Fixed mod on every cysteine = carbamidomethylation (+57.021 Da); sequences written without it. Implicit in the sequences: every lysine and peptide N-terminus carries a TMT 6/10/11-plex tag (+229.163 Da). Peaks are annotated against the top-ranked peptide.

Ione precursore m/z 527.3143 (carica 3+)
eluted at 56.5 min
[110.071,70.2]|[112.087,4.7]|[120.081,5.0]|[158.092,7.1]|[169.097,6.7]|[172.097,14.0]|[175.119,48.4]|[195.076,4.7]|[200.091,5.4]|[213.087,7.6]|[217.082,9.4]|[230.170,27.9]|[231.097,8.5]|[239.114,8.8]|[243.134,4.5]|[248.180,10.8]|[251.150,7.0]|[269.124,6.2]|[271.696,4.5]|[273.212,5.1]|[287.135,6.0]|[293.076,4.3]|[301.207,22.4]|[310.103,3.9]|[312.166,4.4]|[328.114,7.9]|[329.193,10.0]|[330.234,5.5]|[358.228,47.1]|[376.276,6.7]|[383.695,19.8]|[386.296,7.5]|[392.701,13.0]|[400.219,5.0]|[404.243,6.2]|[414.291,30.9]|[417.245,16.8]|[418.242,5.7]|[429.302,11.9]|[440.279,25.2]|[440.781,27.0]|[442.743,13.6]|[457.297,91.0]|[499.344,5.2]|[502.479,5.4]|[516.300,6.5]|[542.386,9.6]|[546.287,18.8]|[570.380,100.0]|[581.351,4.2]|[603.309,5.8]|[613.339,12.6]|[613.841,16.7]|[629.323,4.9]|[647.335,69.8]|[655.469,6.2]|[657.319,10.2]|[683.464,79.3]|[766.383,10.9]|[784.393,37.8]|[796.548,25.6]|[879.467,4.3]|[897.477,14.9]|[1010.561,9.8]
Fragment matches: 570.380 b3 | 457.297 b2 | 683.464 b4 | 110.071 H immonium | 647.335 y5 | 175.119 y1 | 358.228 b1 | 784.393 y6 | 230.170 intact tag | 796.548 b5 | 383.695 y6-H2O++ | 546.287 y4 | 417.245 y3 | 897.477 y7 | 392.701 y6++ | 429.302 a2 | 766.383 y6-H2O | 1010.561 y8 | 542.386 a3 | 239.114 int. HT | 231.097 int. TE | 213.087 int. TE-H2O | 158.092 y1-NH3 | 251.150 int. LH | 655.469 a4 | 287.135 y2-NH3 | 330.234 a1 | 400.219 y3-NH3 | 629.323 y5-H2O | 112.087 R-NH3 immonium | 243.134 int. EL | 879.467 y7-H2O
Match: QVILLHTELER
Probability correct: 0.99
Mods: only the fixed ones | Calculated mass: 1578.9296 Da | Mass error: -5.4 ppm | Explained intensity: 72% | Cleavages seen: 9 of 10 | Taxon: Homo sapiens | Neutral mass: 1578.921 Da | Order not shown by the fragments: L9-E10

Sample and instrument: Species listed for the study: Homo sapiens and Mus musculus. Sample conditions: material: patient-derived xenograft tumor; clinical group: ER-positive breast cancer; fraction: 04. The digestion used trypsin. Spectra were acquired by HCD fragmentation; the instrument was LTQ Orbitrap.